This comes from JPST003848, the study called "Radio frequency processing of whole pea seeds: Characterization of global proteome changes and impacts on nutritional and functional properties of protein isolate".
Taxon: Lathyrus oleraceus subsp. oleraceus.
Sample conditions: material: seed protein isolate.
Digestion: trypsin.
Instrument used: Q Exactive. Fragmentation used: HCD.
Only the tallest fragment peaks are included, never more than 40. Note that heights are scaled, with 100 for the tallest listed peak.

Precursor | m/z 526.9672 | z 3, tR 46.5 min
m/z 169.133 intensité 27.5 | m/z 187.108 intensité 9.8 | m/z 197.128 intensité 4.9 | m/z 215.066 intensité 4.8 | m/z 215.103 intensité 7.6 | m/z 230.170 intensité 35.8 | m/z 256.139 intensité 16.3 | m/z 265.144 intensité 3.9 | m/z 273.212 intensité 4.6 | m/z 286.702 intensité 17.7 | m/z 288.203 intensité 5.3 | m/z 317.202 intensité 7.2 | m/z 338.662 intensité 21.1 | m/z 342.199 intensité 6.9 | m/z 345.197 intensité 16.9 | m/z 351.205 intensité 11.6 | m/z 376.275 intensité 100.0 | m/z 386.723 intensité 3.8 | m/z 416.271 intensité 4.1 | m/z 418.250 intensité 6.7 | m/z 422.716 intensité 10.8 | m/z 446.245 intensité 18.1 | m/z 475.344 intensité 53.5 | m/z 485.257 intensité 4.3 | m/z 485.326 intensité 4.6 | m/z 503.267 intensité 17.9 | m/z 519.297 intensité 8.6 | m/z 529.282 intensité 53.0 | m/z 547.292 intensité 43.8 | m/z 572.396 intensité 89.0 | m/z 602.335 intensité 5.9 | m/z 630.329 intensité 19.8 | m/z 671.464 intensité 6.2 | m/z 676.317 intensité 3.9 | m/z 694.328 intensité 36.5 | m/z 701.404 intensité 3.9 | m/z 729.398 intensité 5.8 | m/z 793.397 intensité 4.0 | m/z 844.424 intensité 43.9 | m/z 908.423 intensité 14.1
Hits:
* [TMT6plex]-DTTM[Oxidation]VDVPVK[TMT6plex]	firm
Modified residues: a TMT 6/10/11-plex tag on the N-terminus, oxidation on M4 and a TMT 6/10/11-plex tag on K10; Intensity explained: 83%; Neutral mass: 1577.880 Da; Residues the ladder does not order: none
What each peak is: 169.133 [int. VP-CO], 187.108 [int. VD-CO], 197.128 [int. VP], 215.103 [int. VD], 230.170 [intact tag], 286.702 [y3++], 317.202 [a1], 345.197 [b1], 376.275 [y1], 418.250 [a2], 446.245 [b2], 475.344 [y2], 519.297 [a3], 529.282 [b3-H2O], 547.292 [b3], 572.396 [y3], 630.329 [b4-CH4SO], 671.464 [y4], 676.317 [b4-H2O], 694.328 [b4], 729.398 [b5-CH4SO], 793.397 [b5], 844.424 [b6-CH4SO], 908.423 [b6]